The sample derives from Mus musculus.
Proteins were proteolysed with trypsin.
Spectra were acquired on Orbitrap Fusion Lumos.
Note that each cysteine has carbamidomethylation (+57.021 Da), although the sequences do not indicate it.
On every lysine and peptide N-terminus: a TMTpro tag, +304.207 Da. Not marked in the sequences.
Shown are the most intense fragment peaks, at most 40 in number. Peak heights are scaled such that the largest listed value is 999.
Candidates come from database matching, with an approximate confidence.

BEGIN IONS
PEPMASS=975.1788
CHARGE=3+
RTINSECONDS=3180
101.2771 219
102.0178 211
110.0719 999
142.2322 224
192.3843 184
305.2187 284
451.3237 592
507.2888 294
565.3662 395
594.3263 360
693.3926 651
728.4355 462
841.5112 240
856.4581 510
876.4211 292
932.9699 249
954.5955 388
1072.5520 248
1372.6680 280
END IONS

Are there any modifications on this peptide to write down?
No, none to report.

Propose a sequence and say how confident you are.
MASVYSEEGNIEHAFILYNK
Confidence: 0.99

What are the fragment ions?
451.32 = y1 +K; 565.37 = y2 +N; 728.44 = y3 +Y; 841.51 = y4 +L; 954.60 = y5 +I; 507.29 = b2 +MA; 594.33 = b3 +S; 693.39 = b4 +V; 856.46 = b5 +Y; 876.42 = b13 2+; 110.07 = imm H